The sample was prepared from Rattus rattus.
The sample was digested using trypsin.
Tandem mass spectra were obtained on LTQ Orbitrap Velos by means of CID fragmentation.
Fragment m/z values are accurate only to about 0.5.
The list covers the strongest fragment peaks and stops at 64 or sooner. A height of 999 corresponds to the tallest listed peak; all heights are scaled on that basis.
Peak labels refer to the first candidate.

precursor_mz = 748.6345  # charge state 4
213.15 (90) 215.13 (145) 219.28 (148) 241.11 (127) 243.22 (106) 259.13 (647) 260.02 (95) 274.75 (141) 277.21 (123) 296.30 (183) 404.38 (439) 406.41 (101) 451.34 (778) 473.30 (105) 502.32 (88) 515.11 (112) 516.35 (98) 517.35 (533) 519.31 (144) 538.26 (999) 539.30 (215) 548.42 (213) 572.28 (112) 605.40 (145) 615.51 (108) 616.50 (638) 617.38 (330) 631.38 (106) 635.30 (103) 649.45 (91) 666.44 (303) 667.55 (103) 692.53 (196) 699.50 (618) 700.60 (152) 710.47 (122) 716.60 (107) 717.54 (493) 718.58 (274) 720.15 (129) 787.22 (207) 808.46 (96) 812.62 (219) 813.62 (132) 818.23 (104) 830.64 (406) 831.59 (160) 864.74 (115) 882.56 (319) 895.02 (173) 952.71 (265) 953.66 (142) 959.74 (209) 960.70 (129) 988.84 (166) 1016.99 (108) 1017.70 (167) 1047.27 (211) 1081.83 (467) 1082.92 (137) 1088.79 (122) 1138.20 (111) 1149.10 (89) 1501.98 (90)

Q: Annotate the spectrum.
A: y2 at 538.26, y1 at 451.34, b3 at 616.50, b4-H2O at 699.50, b2 at 517.35, b4 at 717.54, y16++ at 1081.83, b1 at 404.38, b5 at 830.64, b3 isotope at 617.38, y5 at 882.56, y3 at 666.44, b4 isotope at 718.58, y14++ at 952.71, b5-H2O at 812.62, y2 isotope at 539.30, b6 at 959.74, y11++ at 787.22, y13++ at 895.02, b5 isotope at 831.59, b4-H2O isotope at 700.60, b5-H2O isotope at 813.62, b6 isotope at 960.70, b7 at 1088.79, b10++ at 710.47, y17++ at 1138.20, y15++ at 1016.99, y3 isotope at 667.55, y3-NH3 at 649.45

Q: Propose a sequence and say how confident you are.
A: [+304.2054]-VLVTIEEDDTVM[+15.9949]EESVESQSK[+304.2054] (confidence 0.99)

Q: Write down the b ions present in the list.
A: b1, b2, b3, b4, b5, b6, b7 and b10.